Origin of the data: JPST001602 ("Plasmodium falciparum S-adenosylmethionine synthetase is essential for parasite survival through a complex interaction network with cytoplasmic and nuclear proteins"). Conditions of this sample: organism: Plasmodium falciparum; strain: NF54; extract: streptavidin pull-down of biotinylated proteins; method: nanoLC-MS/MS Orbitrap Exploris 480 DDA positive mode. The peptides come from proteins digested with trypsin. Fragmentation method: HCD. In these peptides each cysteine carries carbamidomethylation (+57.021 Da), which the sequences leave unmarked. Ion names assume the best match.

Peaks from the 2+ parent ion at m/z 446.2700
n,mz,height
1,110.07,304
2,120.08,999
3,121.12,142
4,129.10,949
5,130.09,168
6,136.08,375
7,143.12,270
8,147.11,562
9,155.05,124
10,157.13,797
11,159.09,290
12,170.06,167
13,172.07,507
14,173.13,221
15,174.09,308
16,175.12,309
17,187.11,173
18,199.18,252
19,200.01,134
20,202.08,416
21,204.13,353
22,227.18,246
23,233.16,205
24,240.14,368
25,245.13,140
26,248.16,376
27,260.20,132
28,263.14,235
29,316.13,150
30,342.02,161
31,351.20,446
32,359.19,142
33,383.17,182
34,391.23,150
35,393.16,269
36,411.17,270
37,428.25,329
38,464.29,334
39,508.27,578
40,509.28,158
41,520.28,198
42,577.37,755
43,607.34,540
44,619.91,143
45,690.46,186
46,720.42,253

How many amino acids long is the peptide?
A total of 8 residues.

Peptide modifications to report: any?
No.

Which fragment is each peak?
120.08 imm. F; 129.10 y1-18; 130.09 y1-17; 147.11 y1; 174.09 a2; 187.11 y2-17; 202.08 b2; 204.13 y2; 351.20 y3; 428.25 b4; 464.29 y4; 577.37 y5; 690.46 y6

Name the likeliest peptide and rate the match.
NSIILFGK
Probability: 99%

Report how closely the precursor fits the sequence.
Error in ppm: +3.2 (calculated m/z 446.2686).

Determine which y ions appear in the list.
y1, y2, y3, y4, y5 and y6.

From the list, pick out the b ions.
b2 and b4.

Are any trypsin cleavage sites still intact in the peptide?
No.